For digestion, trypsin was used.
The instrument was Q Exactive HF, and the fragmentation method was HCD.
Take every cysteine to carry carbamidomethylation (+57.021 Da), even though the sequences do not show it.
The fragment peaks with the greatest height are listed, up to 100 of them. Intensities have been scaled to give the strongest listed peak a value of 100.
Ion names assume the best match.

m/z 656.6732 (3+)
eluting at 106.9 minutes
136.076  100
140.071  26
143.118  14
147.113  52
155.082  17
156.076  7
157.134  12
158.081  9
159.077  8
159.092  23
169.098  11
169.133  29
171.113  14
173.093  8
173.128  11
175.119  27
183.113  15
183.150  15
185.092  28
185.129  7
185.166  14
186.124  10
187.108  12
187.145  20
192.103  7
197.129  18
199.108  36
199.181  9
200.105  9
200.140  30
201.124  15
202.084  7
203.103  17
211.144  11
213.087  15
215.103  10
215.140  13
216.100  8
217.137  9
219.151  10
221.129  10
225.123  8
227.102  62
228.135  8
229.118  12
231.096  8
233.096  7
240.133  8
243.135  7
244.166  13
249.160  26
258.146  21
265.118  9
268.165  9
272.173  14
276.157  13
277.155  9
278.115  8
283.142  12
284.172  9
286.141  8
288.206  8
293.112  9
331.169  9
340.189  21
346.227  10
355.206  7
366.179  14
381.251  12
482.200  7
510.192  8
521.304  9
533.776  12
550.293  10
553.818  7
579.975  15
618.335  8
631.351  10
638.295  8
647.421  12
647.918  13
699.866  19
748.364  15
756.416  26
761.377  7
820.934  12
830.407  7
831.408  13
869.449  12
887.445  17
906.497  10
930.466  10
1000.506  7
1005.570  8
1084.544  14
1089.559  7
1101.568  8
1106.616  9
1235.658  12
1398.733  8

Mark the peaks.
147.113 (y1+) | 276.157 (y2+) | 906.497 (y7+) | 1005.570 (y8+) | 1106.616 (y9+) | 553.818 (y9++) | 1235.658 (y10+) | 618.335 (y10++) | 1398.733 (y11+) | 699.866 (y11++) | 756.416 (y12++) | 820.934 (y13++) | 869.449 (y14++) | 579.975 (y14+++) | 231.096 (b2+) | 258.146 (y2-H2O+) | 631.351 (y5-H2O+) | 213.087 (b2-H2O+) | 203.103 (a2+) | 340.189 (internal PEL) | 355.206 (internal TRP) | 136.076 (imm(Y))

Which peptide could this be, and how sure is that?
ETPELYETVTRPYIEK
Est. probability: 99%
Other candidates: n/a